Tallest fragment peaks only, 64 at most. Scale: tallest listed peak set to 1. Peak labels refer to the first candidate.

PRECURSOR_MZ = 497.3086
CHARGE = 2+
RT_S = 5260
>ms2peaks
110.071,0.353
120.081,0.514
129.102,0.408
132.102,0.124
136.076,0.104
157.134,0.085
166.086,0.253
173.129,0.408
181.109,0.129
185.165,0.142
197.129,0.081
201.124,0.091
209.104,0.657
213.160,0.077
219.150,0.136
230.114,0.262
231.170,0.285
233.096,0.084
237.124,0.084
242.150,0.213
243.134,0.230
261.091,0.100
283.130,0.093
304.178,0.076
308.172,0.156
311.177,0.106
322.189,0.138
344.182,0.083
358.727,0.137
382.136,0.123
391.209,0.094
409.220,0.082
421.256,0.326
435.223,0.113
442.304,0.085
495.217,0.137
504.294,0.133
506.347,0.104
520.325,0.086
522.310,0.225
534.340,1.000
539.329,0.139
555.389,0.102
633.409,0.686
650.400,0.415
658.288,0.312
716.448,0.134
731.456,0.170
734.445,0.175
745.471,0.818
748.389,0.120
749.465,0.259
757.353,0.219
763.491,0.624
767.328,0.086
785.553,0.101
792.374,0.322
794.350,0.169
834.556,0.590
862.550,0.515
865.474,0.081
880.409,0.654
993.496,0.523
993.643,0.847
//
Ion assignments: 132.102 (y1+); 209.104 (b2+); 308.172 (b3+); 421.256 (b4+); 534.340 (b5+); 633.409 (b6+); 242.150 (y2-H2O+); 243.134 (y2-NH3+); 344.182 (y3-NH3+); 716.448 (b7-H2O+); 358.727 (b7-H2O++); 181.109 (a2+); 506.347 (a5+); 110.071 (imm. H)
Top candidate: HAVLLVTQL
Match confidence: 80%
Next best: LAHVVITQL (20%)
Probably mixed in: HALSLKIVL/2 at m/z 497.33, with 231.170 (y2+); 322.189 (b3+); 409.220 (b4+); 650.400 (b6+); 785.553 (y7+); 862.550 (b8+)

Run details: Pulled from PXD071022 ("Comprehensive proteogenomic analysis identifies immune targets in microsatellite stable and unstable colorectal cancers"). Sampled organism(s): Homo sapiens. Sample preparation did not include digestion with a protease. Acquisition was done on Orbitrap Ascend.